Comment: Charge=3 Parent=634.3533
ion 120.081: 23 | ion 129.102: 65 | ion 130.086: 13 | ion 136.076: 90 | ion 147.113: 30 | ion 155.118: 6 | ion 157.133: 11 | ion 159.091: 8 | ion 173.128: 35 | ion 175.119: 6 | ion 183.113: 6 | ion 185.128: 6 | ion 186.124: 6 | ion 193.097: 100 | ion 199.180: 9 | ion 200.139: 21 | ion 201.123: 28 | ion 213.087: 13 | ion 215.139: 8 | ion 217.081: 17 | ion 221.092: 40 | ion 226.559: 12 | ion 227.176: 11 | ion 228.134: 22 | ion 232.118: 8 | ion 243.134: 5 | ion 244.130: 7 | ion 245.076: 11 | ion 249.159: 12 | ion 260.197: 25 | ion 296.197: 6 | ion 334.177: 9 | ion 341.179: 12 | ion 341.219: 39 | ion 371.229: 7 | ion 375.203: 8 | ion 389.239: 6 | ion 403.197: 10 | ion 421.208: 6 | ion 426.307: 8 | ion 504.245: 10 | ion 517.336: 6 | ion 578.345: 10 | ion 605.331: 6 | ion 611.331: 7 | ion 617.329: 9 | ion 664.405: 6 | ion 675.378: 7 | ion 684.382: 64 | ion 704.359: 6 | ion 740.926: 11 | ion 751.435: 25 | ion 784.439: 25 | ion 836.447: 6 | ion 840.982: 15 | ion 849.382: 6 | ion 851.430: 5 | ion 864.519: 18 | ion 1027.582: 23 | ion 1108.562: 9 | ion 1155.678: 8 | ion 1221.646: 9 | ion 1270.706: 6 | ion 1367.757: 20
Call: GYISLPDKYLSFKEIK, 99%
Mods: none | Formula: C91H141N19O25 | Monoisotopic mass: 1900.0346 Da | Mass error: +1.8 ppm | Bonds covered: 14 of 15 | Observed mass: 1900.038 Da | Order taken from the database: G1-Y2
Identified fragments:
  147.113 y1
  260.197 y2
  389.239 y3
  517.336 y4
  664.405 y5
  751.435 y6
  864.519 y7
  1027.582 y8
  1155.678 y9
  578.345 y9^2
  1270.706 y10
  1367.757 y11
  684.382 y11^2
  740.926 y12^2
  784.439 y13^2
  840.982 y14^2
  221.092 b2
  334.177 b3
  421.208 b4
  129.102 y1-H2O
  130.086 y1-NH3
  371.229 y3-H2O
  675.378 y11-H2O^2
  403.197 b4-H2O
  193.097 a2
  173.128 int IS-CO
  183.113 int IS-H2O
  201.123 int IS
  213.087 int PD
  215.139 int EI-CO
  243.134 int EI
  244.130 int DK
  341.179 int PDK
  504.245 int PDKY
  617.329 int PDKYL
  704.359 int PDKYLS
  120.081 immonium F
  136.076 immonium Y

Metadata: The sample originates from Fervidobacterium pennivorans DSM 9078. Experimental condition: strain: DSM 9078; genome: CP003260. Protease for the digest: trypsin. The measurements were made on Orbitrap Exploris 480.